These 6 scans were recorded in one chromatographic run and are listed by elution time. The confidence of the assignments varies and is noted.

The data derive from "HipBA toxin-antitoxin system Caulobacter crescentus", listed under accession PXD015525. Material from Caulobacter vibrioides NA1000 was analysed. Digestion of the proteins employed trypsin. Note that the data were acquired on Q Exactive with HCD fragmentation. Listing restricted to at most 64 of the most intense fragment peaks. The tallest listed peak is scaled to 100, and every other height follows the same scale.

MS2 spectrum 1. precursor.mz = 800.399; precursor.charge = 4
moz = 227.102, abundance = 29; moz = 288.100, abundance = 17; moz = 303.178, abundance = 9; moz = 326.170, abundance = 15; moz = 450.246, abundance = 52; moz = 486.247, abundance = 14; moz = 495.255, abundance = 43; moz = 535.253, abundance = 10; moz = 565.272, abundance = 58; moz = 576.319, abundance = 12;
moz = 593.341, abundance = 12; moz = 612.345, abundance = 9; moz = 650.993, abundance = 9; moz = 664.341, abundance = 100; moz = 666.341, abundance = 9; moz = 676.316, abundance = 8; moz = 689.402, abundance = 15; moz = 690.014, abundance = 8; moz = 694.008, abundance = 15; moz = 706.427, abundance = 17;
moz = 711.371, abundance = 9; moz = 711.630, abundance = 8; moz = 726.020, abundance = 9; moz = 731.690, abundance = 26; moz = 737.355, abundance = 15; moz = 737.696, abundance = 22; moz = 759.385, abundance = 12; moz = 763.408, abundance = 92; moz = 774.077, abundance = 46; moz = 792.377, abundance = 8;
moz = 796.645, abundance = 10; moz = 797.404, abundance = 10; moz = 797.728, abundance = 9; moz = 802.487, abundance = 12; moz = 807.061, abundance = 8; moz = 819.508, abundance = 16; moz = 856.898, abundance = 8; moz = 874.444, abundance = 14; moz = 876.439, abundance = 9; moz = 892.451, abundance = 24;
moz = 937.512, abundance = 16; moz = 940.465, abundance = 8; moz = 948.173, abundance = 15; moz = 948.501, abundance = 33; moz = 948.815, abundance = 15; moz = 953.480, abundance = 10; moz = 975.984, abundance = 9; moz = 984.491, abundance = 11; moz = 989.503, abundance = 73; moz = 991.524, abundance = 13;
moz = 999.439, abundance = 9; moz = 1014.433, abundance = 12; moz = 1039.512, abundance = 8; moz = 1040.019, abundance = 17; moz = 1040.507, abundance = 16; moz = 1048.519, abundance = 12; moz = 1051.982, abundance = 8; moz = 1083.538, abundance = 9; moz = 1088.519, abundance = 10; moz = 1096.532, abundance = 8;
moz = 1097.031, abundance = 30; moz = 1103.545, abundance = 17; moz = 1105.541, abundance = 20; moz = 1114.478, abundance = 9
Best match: QLTHLLIYNN[Deamidated]GEHPHQAQNPEVVDFAGR - moderate
Precursor neutral mass: 3197.567 Da
Ion assignments:
moz = 227.102, abundance = 29, label = int PE; moz = 288.100, abundance = 17, label = n/a; moz = 303.178, abundance = 9, label = y(3)+; moz = 326.170, abundance = 15, label = b(3)-NH3+; moz = 450.246, abundance = 52, label = y(4)+; moz = 486.247, abundance = 14, label = y(9)-H2O++; moz = 495.255, abundance = 43, label = y(9)++; moz = 535.253, abundance = 10, label = n/a; moz = 565.272, abundance = 58, label = y(5)+; moz = 576.319, abundance = 12, label = b(5)-NH3+;
moz = 593.341, abundance = 12, label = b(5)+; moz = 612.345, abundance = 9, label = n/a; moz = 650.993, abundance = 9, label = n/a; moz = 664.341, abundance = 100, label = y(6)+; moz = 666.341, abundance = 9, label = n/a; moz = 676.316, abundance = 8, label = int PHQAQN; moz = 689.402, abundance = 15, label = b(6)-NH3+; moz = 690.014, abundance = 8, label = n/a; moz = 694.008, abundance = 15, label = n/a; moz = 706.427, abundance = 17, label = b(6)+;
moz = 711.371, abundance = 9, label = n/a; moz = 711.630, abundance = 8, label = n/a; moz = 726.020, abundance = 9, label = n/a; moz = 731.690, abundance = 26, label = n/a; moz = 737.355, abundance = 15, label = b(19)+++; moz = 737.696, abundance = 22, label = b(19)+++ 13C; moz = 759.385, abundance = 12, label = n/a; moz = 763.408, abundance = 92, label = y(7)+; moz = 774.077, abundance = 46, label = n/a; moz = 792.377, abundance = 8, label = n/a;
moz = 796.645, abundance = 10, label = n/a; moz = 797.404, abundance = 10, label = n/a; moz = 797.728, abundance = 9, label = n/a; moz = 802.487, abundance = 12, label = b(7)-NH3+; moz = 807.061, abundance = 8, label = n/a; moz = 819.508, abundance = 16, label = b(7)+; moz = 856.898, abundance = 8, label = n/a; moz = 874.444, abundance = 14, label = y(8)-H2O+; moz = 876.439, abundance = 9, label = n/a; moz = 892.451, abundance = 24, label = y(8)+;
moz = 937.512, abundance = 16, label = n/a; moz = 940.465, abundance = 8, label = b(16)-NH3++; moz = 948.173, abundance = 15, label = n/a; moz = 948.501, abundance = 33, label = n/a; moz = 948.815, abundance = 15, label = n/a; moz = 953.480, abundance = 10, label = n/a; moz = 975.984, abundance = 9, label = b(17)-NH3++; moz = 984.491, abundance = 11, label = b(17)++; moz = 989.503, abundance = 73, label = y(9)+; moz = 991.524, abundance = 13, label = n/a;
moz = 999.439, abundance = 9, label = n/a; moz = 1014.433, abundance = 12, label = n/a; moz = 1039.512, abundance = 8, label = b(18)-H2O++; moz = 1040.019, abundance = 17, label = b(18)-H2O++ 13C; moz = 1040.507, abundance = 16, label = n/a; moz = 1048.519, abundance = 12, label = b(18)++; moz = 1051.982, abundance = 8, label = y(19)++; moz = 1083.538, abundance = 9, label = n/a; moz = 1088.519, abundance = 10, label = n/a; moz = 1096.532, abundance = 8, label = b(19)-H2O++;
moz = 1097.031, abundance = 30, label = b(19)-NH3++; moz = 1103.545, abundance = 17, label = y(10)+; moz = 1105.541, abundance = 20, label = b(19)++; moz = 1114.478, abundance = 9, label = n/a

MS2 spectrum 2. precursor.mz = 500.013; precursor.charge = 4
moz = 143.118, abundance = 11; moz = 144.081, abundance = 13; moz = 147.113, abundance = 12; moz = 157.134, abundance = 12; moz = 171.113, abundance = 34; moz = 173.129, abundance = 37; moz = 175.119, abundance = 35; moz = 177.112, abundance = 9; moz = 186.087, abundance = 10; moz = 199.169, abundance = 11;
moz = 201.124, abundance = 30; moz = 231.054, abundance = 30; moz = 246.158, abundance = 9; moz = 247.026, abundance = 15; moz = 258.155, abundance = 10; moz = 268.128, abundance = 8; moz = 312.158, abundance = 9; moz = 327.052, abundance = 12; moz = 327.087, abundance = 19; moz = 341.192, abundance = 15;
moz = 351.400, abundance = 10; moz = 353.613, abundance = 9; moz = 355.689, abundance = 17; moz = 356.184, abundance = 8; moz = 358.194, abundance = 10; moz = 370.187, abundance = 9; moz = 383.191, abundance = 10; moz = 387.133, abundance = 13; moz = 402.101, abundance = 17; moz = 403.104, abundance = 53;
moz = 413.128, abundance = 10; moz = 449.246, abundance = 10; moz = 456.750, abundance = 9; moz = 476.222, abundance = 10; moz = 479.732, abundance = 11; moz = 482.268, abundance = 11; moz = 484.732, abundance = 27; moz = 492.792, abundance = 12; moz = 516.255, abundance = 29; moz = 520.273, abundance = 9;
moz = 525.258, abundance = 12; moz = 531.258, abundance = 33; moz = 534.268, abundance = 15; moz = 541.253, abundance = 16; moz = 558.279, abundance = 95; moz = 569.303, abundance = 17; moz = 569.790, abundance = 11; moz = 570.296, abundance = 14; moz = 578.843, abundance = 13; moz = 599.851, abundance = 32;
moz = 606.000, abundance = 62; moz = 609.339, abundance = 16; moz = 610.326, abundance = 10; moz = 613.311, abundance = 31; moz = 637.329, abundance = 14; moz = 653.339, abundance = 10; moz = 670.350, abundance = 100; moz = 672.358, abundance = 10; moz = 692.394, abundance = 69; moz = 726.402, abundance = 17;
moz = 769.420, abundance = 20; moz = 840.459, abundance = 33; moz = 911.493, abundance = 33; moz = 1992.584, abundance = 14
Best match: TRWNPTETVAAVTDLHGK at M+1 - very high
Monoisotopic mass: 1995.0174 Da
Precursor neutral mass: 1996.023 Da (M+1 peak)
Ion assignments:
moz = 143.118, abundance = 11, label = n/a; moz = 144.081, abundance = 13, label = n/a; moz = 147.113, abundance = 12, label = y(1)+; moz = 157.134, abundance = 12, label = n/a; moz = 171.113, abundance = 34, label = n/a; moz = 173.129, abundance = 37, label = n/a; moz = 175.119, abundance = 35, label = n/a; moz = 177.112, abundance = 9, label = n/a; moz = 186.087, abundance = 10, label = n/a; moz = 199.169, abundance = 11, label = n/a;
moz = 201.124, abundance = 30, label = n/a; moz = 231.054, abundance = 30, label = n/a; moz = 246.158, abundance = 9, label = n/a; moz = 247.026, abundance = 15, label = n/a; moz = 258.155, abundance = 10, label = b(2)+; moz = 268.128, abundance = 8, label = n/a; moz = 312.158, abundance = 9, label = n/a; moz = 327.052, abundance = 12, label = n/a; moz = 327.087, abundance = 19, label = n/a; moz = 341.192, abundance = 15, label = y(3)+;
moz = 351.400, abundance = 10, label = n/a; moz = 353.613, abundance = 9, label = n/a; moz = 355.689, abundance = 17, label = n/a; moz = 356.184, abundance = 8, label = n/a; moz = 358.194, abundance = 10, label = n/a; moz = 370.187, abundance = 9, label = n/a; moz = 383.191, abundance = 10, label = n/a; moz = 387.133, abundance = 13, label = n/a; moz = 402.101, abundance = 17, label = n/a; moz = 403.104, abundance = 53, label = n/a;
moz = 413.128, abundance = 10, label = n/a; moz = 449.246, abundance = 10, label = n/a; moz = 456.750, abundance = 9, label = n/a; moz = 476.222, abundance = 10, label = n/a; moz = 479.732, abundance = 11, label = n/a; moz = 482.268, abundance = 11, label = n/a; moz = 484.732, abundance = 27, label = b(8)-H2O++; moz = 492.792, abundance = 12, label = n/a; moz = 516.255, abundance = 29, label = n/a; moz = 520.273, abundance = 9, label = n/a;
moz = 525.258, abundance = 12, label = n/a; moz = 531.258, abundance = 33, label = n/a; moz = 534.268, abundance = 15, label = b(9)-H2O++; moz = 541.253, abundance = 16, label = b(4)-NH3+; moz = 558.279, abundance = 95, label = b(4)+; moz = 569.303, abundance = 17, label = y(5)+; moz = 569.790, abundance = 11, label = b(10)-H2O++; moz = 570.296, abundance = 14, label = b(10)-H2O++ 13C; moz = 578.843, abundance = 13, label = n/a; moz = 599.851, abundance = 32, label = n/a;
moz = 606.000, abundance = 62, label = n/a; moz = 609.339, abundance = 16, label = n/a; moz = 610.326, abundance = 10, label = n/a; moz = 613.311, abundance = 31, label = n/a; moz = 637.329, abundance = 14, label = n/a; moz = 653.339, abundance = 10, label = n/a; moz = 670.350, abundance = 100, label = y(6)+; moz = 672.358, abundance = 10, label = n/a; moz = 692.394, abundance = 69, label = n/a; moz = 726.402, abundance = 17, label = n/a;
moz = 769.420, abundance = 20, label = y(7)+; moz = 840.459, abundance = 33, label = y(8)+; moz = 911.493, abundance = 33, label = y(9)+; moz = 1992.584, abundance = 14, label = n/a

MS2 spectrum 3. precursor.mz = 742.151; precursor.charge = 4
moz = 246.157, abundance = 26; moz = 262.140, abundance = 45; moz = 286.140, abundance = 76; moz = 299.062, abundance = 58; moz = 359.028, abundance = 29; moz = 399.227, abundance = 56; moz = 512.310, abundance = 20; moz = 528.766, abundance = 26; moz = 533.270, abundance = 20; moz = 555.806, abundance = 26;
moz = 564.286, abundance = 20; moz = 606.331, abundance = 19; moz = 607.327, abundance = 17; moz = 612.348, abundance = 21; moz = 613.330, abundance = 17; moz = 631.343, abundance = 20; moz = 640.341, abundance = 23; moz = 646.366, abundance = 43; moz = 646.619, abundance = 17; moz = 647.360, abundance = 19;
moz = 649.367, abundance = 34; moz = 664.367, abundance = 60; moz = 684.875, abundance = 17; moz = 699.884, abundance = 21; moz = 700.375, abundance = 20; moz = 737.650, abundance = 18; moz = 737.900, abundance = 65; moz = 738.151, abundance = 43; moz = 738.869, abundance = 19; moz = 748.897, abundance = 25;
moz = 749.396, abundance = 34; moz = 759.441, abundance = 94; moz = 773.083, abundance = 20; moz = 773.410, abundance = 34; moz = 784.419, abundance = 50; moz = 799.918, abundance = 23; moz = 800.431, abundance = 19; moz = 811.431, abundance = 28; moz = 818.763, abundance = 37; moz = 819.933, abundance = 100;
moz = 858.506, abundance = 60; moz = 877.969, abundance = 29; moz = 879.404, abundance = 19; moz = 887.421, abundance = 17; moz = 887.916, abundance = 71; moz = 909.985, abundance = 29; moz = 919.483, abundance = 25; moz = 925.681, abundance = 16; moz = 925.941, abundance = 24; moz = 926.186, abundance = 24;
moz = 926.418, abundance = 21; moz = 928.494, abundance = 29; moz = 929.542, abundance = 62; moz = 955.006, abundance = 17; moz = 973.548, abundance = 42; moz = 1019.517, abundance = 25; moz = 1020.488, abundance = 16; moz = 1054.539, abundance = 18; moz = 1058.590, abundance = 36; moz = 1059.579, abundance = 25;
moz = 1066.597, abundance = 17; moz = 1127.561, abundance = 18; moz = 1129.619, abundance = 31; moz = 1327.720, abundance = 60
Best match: GDLLIHGGPIHTGVEAAPTAEAVLIRDDK - very high
Monoisotopic mass: 2964.5669 Da
Precursor neutral mass: 2964.575 Da
Termini: one end was not made by the enzyme
Ion assignments:
moz = 246.157, abundance = 26, label = n/a; moz = 262.140, abundance = 45, label = y(2)+; moz = 286.140, abundance = 76, label = b(3)+; moz = 299.062, abundance = 58, label = n/a; moz = 359.028, abundance = 29, label = n/a; moz = 399.227, abundance = 56, label = b(4)+; moz = 512.310, abundance = 20, label = b(5)+; moz = 528.766, abundance = 26, label = n/a; moz = 533.270, abundance = 20, label = y(4)+; moz = 555.806, abundance = 26, label = b(11)++;
moz = 564.286, abundance = 20, label = n/a; moz = 606.331, abundance = 19, label = b(12)++; moz = 607.327, abundance = 17, label = y(11)-NH3++; moz = 612.348, abundance = 21, label = n/a; moz = 613.330, abundance = 17, label = n/a; moz = 631.343, abundance = 20, label = n/a; moz = 640.341, abundance = 23, label = n/a; moz = 646.366, abundance = 43, label = n/a; moz = 646.619, abundance = 17, label = n/a; moz = 647.360, abundance = 19, label = n/a;
moz = 649.367, abundance = 34, label = b(6)+; moz = 664.367, abundance = 60, label = y(12)++; moz = 684.875, abundance = 17, label = n/a; moz = 699.884, abundance = 21, label = y(13)++; moz = 700.375, abundance = 20, label = n/a; moz = 737.650, abundance = 18, label = precursor-H2O++++; moz = 737.900, abundance = 65, label = precursor-NH3++++; moz = 738.151, abundance = 43, label = precursor-NH3++++ 13C; moz = 738.869, abundance = 19, label = n/a; moz = 748.897, abundance = 25, label = b(15)++;
moz = 749.396, abundance = 34, label = b(15)++ 13C; moz = 759.441, abundance = 94, label = y(6)+; moz = 773.083, abundance = 20, label = y(23)+++; moz = 773.410, abundance = 34, label = y(23)+++ 13C; moz = 784.419, abundance = 50, label = b(16)++; moz = 799.918, abundance = 23, label = y(15)++; moz = 800.431, abundance = 19, label = n/a; moz = 811.431, abundance = 28, label = n/a; moz = 818.763, abundance = 37, label = y(24)+++; moz = 819.933, abundance = 100, label = b(17)++;
moz = 858.506, abundance = 60, label = y(7)+; moz = 877.969, abundance = 29, label = y(17)++; moz = 879.404, abundance = 19, label = n/a; moz = 887.421, abundance = 17, label = n/a; moz = 887.916, abundance = 71, label = n/a; moz = 909.985, abundance = 29, label = b(19)-H2O++; moz = 919.483, abundance = 25, label = y(18)-H2O++; moz = 925.681, abundance = 16, label = n/a; moz = 925.941, abundance = 24, label = n/a; moz = 926.186, abundance = 24, label = n/a;
moz = 926.418, abundance = 21, label = n/a; moz = 928.494, abundance = 29, label = y(18)++; moz = 929.542, abundance = 62, label = y(8)+; moz = 955.006, abundance = 17, label = n/a; moz = 973.548, abundance = 42, label = b(10)+; moz = 1019.517, abundance = 25, label = n/a; moz = 1020.488, abundance = 16, label = n/a; moz = 1054.539, abundance = 18, label = b(22)++; moz = 1058.590, abundance = 36, label = y(9)+; moz = 1059.579, abundance = 25, label = n/a;
moz = 1066.597, abundance = 17, label = n/a; moz = 1127.561, abundance = 18, label = n/a; moz = 1129.619, abundance = 31, label = y(10)+; moz = 1327.720, abundance = 60, label = y(12)+

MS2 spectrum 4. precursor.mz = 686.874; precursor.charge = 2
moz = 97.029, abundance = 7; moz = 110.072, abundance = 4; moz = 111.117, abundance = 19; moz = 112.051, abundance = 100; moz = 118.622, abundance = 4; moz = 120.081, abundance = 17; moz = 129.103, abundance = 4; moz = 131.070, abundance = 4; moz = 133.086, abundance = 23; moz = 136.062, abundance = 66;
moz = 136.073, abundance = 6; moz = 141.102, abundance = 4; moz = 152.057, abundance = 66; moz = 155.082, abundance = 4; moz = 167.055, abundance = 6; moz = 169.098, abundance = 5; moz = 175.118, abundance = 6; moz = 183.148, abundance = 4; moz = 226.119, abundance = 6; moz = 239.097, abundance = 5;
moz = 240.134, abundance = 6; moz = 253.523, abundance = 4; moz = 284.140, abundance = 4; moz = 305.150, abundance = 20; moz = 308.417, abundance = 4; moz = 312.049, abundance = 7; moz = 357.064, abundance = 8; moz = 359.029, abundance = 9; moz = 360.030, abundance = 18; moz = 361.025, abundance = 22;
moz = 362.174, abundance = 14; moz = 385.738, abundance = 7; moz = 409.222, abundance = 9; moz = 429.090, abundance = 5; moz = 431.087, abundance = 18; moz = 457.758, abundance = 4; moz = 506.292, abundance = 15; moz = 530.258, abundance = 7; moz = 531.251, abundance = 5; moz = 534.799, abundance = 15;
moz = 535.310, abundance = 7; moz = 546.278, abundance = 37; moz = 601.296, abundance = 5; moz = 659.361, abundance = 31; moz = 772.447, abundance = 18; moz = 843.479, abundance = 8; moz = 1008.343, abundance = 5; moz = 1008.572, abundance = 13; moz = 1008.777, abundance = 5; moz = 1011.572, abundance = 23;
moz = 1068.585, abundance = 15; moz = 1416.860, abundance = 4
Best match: [Formyl]-YLGPAALLHAYR - high
Monoisotopic mass: 1371.7299 Da
Precursor neutral mass: 1371.733 Da
Ion assignments:
moz = 97.029, abundance = 7, label = n/a; moz = 110.072, abundance = 4, label = H immonium; moz = 111.117, abundance = 19, label = n/a; moz = 112.051, abundance = 100, label = n/a; moz = 118.622, abundance = 4, label = n/a; moz = 120.081, abundance = 17, label = n/a; moz = 129.103, abundance = 4, label = n/a; moz = 131.070, abundance = 4, label = n/a; moz = 133.086, abundance = 23, label = n/a; moz = 136.062, abundance = 66, label = n/a;
moz = 136.073, abundance = 6, label = Y immonium; moz = 141.102, abundance = 4, label = n/a; moz = 152.057, abundance = 66, label = n/a; moz = 155.082, abundance = 4, label = n/a; moz = 167.055, abundance = 6, label = n/a; moz = 169.098, abundance = 5, label = n/a; moz = 175.118, abundance = 6, label = y(1)+; moz = 183.148, abundance = 4, label = n/a; moz = 226.119, abundance = 6, label = int GPA; moz = 239.097, abundance = 5, label = n/a;
moz = 240.134, abundance = 6, label = int PAA; moz = 253.523, abundance = 4, label = n/a; moz = 284.140, abundance = 4, label = n/a; moz = 305.150, abundance = 20, label = b(2)+; moz = 308.417, abundance = 4, label = n/a; moz = 312.049, abundance = 7, label = n/a; moz = 357.064, abundance = 8, label = n/a; moz = 359.029, abundance = 9, label = n/a; moz = 360.030, abundance = 18, label = n/a; moz = 361.025, abundance = 22, label = n/a;
moz = 362.174, abundance = 14, label = b(3)+; moz = 385.738, abundance = 7, label = n/a; moz = 409.222, abundance = 9, label = y(3)+; moz = 429.090, abundance = 5, label = n/a; moz = 431.087, abundance = 18, label = n/a; moz = 457.758, abundance = 4, label = y(8)++; moz = 506.292, abundance = 15, label = y(9)++; moz = 530.258, abundance = 7, label = b(5)+; moz = 531.251, abundance = 5, label = n/a; moz = 534.799, abundance = 15, label = y(10)++;
moz = 535.310, abundance = 7, label = n/a; moz = 546.278, abundance = 37, label = y(4)+; moz = 601.296, abundance = 5, label = b(6)+; moz = 659.361, abundance = 31, label = y(5)+; moz = 772.447, abundance = 18, label = y(6)+; moz = 843.479, abundance = 8, label = y(7)+; moz = 1008.343, abundance = 5, label = n/a; moz = 1008.572, abundance = 13, label = n/a; moz = 1008.777, abundance = 5, label = n/a; moz = 1011.572, abundance = 23, label = y(9)+;
moz = 1068.585, abundance = 15, label = y(10)+; moz = 1416.860, abundance = 4, label = n/a

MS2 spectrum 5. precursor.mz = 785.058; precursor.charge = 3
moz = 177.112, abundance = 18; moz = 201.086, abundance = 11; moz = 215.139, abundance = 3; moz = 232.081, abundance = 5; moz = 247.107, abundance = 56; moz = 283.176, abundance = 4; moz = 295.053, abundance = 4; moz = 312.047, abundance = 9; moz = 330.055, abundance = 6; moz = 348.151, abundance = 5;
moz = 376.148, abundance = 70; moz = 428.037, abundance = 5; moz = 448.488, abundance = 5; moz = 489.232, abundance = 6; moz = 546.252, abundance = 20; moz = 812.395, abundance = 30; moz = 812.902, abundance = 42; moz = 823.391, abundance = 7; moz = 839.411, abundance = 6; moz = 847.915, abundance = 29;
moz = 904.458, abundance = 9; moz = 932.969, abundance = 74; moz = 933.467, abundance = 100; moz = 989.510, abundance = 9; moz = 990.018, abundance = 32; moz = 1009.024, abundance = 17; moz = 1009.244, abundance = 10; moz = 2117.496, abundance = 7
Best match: [Formyl]-FAEIGLAPVGDRFEHGFSFTK - low
Precursor neutral mass: 2352.152 Da
Ion assignments:
moz = 177.112, abundance = 18, label = n/a; moz = 201.086, abundance = 11, label = int AE; moz = 215.139, abundance = 3, label = n/a; moz = 232.081, abundance = 5, label = n/a; moz = 247.107, abundance = 56, label = b(2)+; moz = 283.176, abundance = 4, label = n/a; moz = 295.053, abundance = 4, label = n/a; moz = 312.047, abundance = 9, label = n/a; moz = 330.055, abundance = 6, label = n/a; moz = 348.151, abundance = 5, label = a(3)+;
moz = 376.148, abundance = 70, label = b(3)+; moz = 428.037, abundance = 5, label = n/a; moz = 448.488, abundance = 5, label = n/a; moz = 489.232, abundance = 6, label = b(4)+; moz = 546.252, abundance = 20, label = b(5)+; moz = 812.395, abundance = 30, label = y(14)++; moz = 812.902, abundance = 42, label = y(14)++ 13C; moz = 823.391, abundance = 7, label = n/a; moz = 839.411, abundance = 6, label = n/a; moz = 847.915, abundance = 29, label = y(15)++;
moz = 904.458, abundance = 9, label = y(16)++; moz = 932.969, abundance = 74, label = y(17)++; moz = 933.467, abundance = 100, label = y(17)++ 13C; moz = 989.510, abundance = 9, label = y(18)++; moz = 990.018, abundance = 32, label = n/a; moz = 1009.024, abundance = 17, label = n/a; moz = 1009.244, abundance = 10, label = n/a; moz = 2117.496, abundance = 7, label = n/a

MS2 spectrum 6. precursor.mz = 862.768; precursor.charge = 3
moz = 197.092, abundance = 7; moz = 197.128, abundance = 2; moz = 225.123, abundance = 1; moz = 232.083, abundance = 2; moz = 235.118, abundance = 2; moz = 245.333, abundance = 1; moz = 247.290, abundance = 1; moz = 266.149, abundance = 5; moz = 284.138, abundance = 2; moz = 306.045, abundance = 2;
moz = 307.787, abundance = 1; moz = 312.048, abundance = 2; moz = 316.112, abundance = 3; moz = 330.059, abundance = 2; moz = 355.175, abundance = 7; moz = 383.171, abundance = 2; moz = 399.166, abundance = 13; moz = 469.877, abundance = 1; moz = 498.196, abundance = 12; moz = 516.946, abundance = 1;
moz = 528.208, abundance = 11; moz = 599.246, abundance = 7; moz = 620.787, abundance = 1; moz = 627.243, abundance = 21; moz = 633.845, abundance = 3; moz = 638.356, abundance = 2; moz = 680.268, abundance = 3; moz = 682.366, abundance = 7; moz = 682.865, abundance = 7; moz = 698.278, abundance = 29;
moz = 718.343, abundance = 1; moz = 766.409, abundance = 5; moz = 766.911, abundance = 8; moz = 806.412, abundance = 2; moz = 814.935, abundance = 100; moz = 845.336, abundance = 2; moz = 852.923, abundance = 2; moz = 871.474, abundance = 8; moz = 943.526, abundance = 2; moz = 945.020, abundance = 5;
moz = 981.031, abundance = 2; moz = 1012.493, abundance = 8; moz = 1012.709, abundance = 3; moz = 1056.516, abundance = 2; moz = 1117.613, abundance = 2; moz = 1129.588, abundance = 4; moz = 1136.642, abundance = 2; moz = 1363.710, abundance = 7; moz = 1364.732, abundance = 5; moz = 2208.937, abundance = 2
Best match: [Formyl]-APWDEAFLPPAPHWQGASQALIR - high
Monoisotopic mass: 2585.2815 Da
Precursor neutral mass: 2585.282 Da
Ion assignments:
moz = 197.092, abundance = 7, label = b(2)+; moz = 197.128, abundance = 2, label = n/a; moz = 225.123, abundance = 1, label = n/a; moz = 232.083, abundance = 2, label = n/a; moz = 235.118, abundance = 2, label = int PH; moz = 245.333, abundance = 1, label = n/a; moz = 247.290, abundance = 1, label = n/a; moz = 266.149, abundance = 5, label = int PPA; moz = 284.138, abundance = 2, label = int PW; moz = 306.045, abundance = 2, label = n/a;
moz = 307.787, abundance = 1, label = n/a; moz = 312.048, abundance = 2, label = n/a; moz = 316.112, abundance = 3, label = int DEA; moz = 330.059, abundance = 2, label = n/a; moz = 355.175, abundance = 7, label = a(3)+; moz = 383.171, abundance = 2, label = b(3)+; moz = 399.166, abundance = 13, label = int PWD; moz = 469.877, abundance = 1, label = n/a; moz = 498.196, abundance = 12, label = b(4)+; moz = 516.946, abundance = 1, label = n/a;
moz = 528.208, abundance = 11, label = int PWDE; moz = 599.246, abundance = 7, label = a(5)+; moz = 620.787, abundance = 1, label = n/a; moz = 627.243, abundance = 21, label = b(5)+; moz = 633.845, abundance = 3, label = y(11)++; moz = 638.356, abundance = 2, label = n/a; moz = 680.268, abundance = 3, label = b(6)-H2O+; moz = 682.366, abundance = 7, label = y(12)++; moz = 682.865, abundance = 7, label = y(12)++ 13C; moz = 698.278, abundance = 29, label = b(6)+;
moz = 718.343, abundance = 1, label = n/a; moz = 766.409, abundance = 5, label = y(14)++; moz = 766.911, abundance = 8, label = y(14)++ 13C; moz = 806.412, abundance = 2, label = y(15)-NH3++; moz = 814.935, abundance = 100, label = y(15)++; moz = 845.336, abundance = 2, label = b(7)+; moz = 852.923, abundance = 2, label = n/a; moz = 871.474, abundance = 8, label = y(16)++; moz = 943.526, abundance = 2, label = y(9)+; moz = 945.020, abundance = 5, label = y(17)++;
moz = 981.031, abundance = 2, label = n/a; moz = 1012.493, abundance = 8, label = n/a; moz = 1012.709, abundance = 3, label = n/a; moz = 1056.516, abundance = 2, label = n/a; moz = 1117.613, abundance = 2, label = n/a; moz = 1129.588, abundance = 4, label = n/a; moz = 1136.642, abundance = 2, label = n/a; moz = 1363.710, abundance = 7, label = y(12)+; moz = 1364.732, abundance = 5, label = n/a; moz = 2208.937, abundance = 2, label = n/a